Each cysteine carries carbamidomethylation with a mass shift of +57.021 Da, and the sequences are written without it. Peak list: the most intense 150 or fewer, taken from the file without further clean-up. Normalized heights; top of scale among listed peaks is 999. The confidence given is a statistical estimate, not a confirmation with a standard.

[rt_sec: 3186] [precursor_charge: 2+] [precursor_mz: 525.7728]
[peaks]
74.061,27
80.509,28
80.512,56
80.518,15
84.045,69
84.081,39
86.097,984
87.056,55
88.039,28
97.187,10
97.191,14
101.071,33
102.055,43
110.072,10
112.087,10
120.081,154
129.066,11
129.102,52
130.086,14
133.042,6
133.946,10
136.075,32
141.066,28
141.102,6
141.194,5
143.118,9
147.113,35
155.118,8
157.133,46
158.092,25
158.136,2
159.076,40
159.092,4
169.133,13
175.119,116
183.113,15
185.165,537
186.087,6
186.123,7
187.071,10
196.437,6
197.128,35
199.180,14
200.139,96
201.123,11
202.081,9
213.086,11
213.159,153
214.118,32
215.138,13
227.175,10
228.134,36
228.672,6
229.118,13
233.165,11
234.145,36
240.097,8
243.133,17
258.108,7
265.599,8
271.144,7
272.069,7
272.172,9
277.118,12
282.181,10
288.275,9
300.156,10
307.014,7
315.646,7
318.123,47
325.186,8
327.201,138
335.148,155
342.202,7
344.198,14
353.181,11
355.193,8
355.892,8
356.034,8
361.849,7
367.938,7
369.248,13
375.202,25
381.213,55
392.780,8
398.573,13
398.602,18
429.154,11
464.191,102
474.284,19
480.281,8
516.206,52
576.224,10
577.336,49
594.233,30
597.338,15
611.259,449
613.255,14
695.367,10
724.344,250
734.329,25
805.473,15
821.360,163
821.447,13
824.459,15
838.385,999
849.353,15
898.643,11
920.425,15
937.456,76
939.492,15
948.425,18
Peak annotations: [(175.119, "y(1)"), (335.148, "y(2)"), (464.191, "y(3)"), (611.259, "y(4)"), (724.344, "y(5)"), (838.385, "y(6)"), (937.456, "y(7)"), (213.159, "b(2)"), (327.201, "b(3)"), (158.092, "y(1)-NH3"), (318.123, "y(2)-NH3"), (594.233, "y(4)-NH3"), (821.360, "y(6)-NH3"), (920.425, "y(7)-NH3"), (185.165, "a(2)"), (186.123, "int VN-CO"), (200.139, "int NL-CO"), (214.118, "int VN"), (228.134, "int NL"), (277.118, "int FE"), (375.202, "int NLF"), (84.045, "E-H2O immonium"), (86.097, "L/I immonium"), (87.056, "N immonium"), (102.055, "E immonium"), (112.087, "R-NH3 immonium"), (120.081, "F immonium"), (133.042, "C(cam) immonium")]
Likeliest peptide: LVNLFECR [0.99]
Modified residues: only the fixed ones
Molecular formula: C46H75N13O13S
Monoisotopic mass: 1049.5328 Da
Precursor mass error: -1.7 ppm
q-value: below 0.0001
Order not shown by the fragments: none
Likely also present: VLEQLTGQQPVFSK [z=3] - y(1) 147.113, y(2) 234.145, b(3) 342.202, y(3) 381.213, y(4) 480.281, y(5) 577.336

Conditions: Sample organism: Schistosoma mansoni. Recorded for this sample: material: esophageal fragment of adult worm; time: adult, 45 days after mouse infection. Peptides were produced with trypsin as the protease. The instrument used was Q Exactive HF.